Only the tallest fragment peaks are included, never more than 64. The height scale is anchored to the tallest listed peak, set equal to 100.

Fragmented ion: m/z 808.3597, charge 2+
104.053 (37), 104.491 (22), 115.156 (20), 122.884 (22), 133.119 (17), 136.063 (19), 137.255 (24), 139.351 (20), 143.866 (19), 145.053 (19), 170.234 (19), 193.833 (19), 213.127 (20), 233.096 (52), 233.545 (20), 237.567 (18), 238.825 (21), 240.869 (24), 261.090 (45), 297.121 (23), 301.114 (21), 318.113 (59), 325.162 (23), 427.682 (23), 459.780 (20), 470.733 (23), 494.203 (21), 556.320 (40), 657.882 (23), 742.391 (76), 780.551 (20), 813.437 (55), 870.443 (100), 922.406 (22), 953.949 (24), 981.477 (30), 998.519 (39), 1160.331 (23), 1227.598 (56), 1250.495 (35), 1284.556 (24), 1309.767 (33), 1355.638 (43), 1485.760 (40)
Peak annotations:
104.053,imm M
233.096,a2
261.090,b2
301.114,int ADN
318.113,b3
556.320,y5
742.391,y7
813.437,y8
870.443,y9
981.477,y10-17
998.519,y10
1227.598,y12
1355.638,y14
Best hit: MEGADNQGAGEQGRPV (confidence 0.90)
Modifications: none
Elemental formula: C63H102N22O26S
Monoisotopic mass: 1614.7056 Da
Explained intensity: 48%
Cleavages seen: 8 of 15
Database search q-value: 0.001
Taxon: Homo sapiens
Stretches of unproven order: M1-E2, D5-N6, G10-E11, Q12-V16

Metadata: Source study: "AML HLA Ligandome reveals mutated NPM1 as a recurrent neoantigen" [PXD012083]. The sample was sourced from Homo sapiens. Sample details: material: peripheral blood mononuclear cells; clinical group: acute myeloid leukemia; extract: HLA-bound peptides (immunoprecipitation). Enzyme: none (no digestion step). The fragments were produced by HCD.